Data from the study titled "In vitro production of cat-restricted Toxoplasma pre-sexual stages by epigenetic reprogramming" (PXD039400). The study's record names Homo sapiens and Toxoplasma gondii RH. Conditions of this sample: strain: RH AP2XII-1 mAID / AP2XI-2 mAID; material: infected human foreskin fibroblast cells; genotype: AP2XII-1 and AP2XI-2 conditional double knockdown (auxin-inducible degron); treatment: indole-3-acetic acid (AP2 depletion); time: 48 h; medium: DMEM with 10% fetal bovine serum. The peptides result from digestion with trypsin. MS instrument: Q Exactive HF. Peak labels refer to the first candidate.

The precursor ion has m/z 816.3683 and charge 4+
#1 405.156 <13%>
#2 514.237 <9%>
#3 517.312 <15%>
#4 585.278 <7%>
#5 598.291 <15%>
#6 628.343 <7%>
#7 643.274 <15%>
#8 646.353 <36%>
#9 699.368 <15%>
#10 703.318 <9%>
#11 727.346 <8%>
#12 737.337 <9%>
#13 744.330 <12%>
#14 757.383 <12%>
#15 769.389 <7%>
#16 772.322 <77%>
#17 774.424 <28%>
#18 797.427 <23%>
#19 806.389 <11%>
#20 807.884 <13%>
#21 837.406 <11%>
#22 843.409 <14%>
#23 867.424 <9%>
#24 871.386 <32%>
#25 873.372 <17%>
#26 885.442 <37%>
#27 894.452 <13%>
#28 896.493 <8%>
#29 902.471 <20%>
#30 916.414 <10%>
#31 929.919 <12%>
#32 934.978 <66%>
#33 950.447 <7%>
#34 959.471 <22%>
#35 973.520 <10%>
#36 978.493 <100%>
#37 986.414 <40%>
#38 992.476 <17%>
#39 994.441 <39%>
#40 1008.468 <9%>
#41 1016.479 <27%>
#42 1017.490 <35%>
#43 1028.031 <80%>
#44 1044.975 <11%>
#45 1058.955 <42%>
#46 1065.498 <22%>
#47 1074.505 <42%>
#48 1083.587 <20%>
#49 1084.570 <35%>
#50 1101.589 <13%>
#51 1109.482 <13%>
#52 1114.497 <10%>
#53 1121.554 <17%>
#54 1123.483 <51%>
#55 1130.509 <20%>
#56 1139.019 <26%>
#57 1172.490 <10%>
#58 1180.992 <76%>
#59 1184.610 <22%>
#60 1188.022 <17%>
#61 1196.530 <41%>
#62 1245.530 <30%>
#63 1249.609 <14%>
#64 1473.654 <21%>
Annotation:
* 517.31 = y_4
* 646.35 = y_5 +E
* 774.42 = y_6 +Q
* 902.47 = y_7 +Q
* 1017.49 = y_8 +D
* 837.41 = y_13^2+
* 959.47 = y_15^2+ +ML
* 1074.51 = y_17^2+ +DD
* 1139.02 = y_18^2+ +E
* 1196.53 = y_19^2+ +D
* 514.24 = b_4
* 643.27 = b_5 +E
* 772.32 = b_6 +E
* 871.39 = b_7 +V
* 986.41 = b_8 +D
* 873.37 = b_14^2+
* 929.92 = b_15^2+ +L
* 994.44 = b_16^2+ +E
* 1058.96 = b_17^2+ +E
* 1123.48 = b_18^2+ +E
* 1180.99 = b_19^2+ +D
* 628.34 = y_5-H2O
* 757.38 = y_6-NH3
* 885.44 = y_7-NH3
* 1008.47 = y_16-NH3^2+
* 1065.50 = y_17-H2O^2+
* 1130.51 = y_18-NH3^2+
* 1188.02 = y_19-NH3^2+
* 1172.49 = b_19-NH3^2+
* 744.33 = a_6
Candidates:
1. NRQDEEVDEDDMLRLEEEDQQEQTLR, confident
Modified residues: none; Molecular formula: C129H208N40O57S; Calculated mass: 3261.4328 Da; Mass error: +3.5 ppm; Bonds covered: 17 of 25; Protein match: HEAT repeat-containing protein (BN1205_026320, B6KJ39); Position in protein: 952-977; Measured neutral mass: 3261.444 Da; Order taken from the database: N1-D4, M12-L13, Q23-R26